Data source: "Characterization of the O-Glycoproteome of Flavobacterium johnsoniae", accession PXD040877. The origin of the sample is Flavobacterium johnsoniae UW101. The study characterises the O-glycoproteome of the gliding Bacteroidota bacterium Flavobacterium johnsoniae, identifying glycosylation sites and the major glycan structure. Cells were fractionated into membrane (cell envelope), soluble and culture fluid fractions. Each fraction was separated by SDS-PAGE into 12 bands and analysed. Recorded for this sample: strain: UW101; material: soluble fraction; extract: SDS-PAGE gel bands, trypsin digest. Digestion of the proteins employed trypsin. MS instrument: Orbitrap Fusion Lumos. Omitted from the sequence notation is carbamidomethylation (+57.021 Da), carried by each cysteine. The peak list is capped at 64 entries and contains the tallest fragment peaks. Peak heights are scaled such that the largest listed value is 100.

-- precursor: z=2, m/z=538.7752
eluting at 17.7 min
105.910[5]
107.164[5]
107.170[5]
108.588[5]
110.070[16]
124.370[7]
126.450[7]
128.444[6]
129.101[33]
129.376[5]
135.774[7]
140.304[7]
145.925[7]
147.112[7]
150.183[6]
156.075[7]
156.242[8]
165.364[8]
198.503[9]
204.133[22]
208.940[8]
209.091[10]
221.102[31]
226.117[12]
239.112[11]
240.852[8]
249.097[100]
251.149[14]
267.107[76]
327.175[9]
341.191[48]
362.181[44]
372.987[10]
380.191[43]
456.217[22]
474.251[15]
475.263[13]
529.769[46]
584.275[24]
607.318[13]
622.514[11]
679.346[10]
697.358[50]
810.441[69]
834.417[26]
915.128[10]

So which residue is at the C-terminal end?
The residue is lysine (K).

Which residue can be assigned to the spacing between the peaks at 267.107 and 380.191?
Peak-to-peak difference 113.084; matches leucine or isoleucine (L/I), residue mass 113.084.

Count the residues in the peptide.
Number of residues: 9.

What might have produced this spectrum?
1. EHLLQDHGK: 0.99

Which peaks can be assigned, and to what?
110.070 [imm(H)], 129.101 [y1-H2O], 147.112 [y1], 204.133 [y2], 239.112 [a2], 249.097 [b2-H2O], 251.149 [int. HL], 267.107 [b2], 341.191 [y3], 362.181 [b3-H2O], 380.191 [b3], 456.217 [y4], 474.251 [y8^2], 475.263 [b4-H2O], 529.769 [precursor-H2O^2], 584.275 [y5], 679.346 [y6-H2O], 697.358 [y6], 810.441 [y7]

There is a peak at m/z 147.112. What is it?
The annotation at m/z 147.112 is y1, which stands for the last residue (K), charge 1+.

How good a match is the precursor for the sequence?
Theoretical m/z 538.7778; mass error -4.8 ppm.

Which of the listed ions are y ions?
y1, y2, y3, y4, y5, y6, y7 and y8.

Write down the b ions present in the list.
b2 and b3.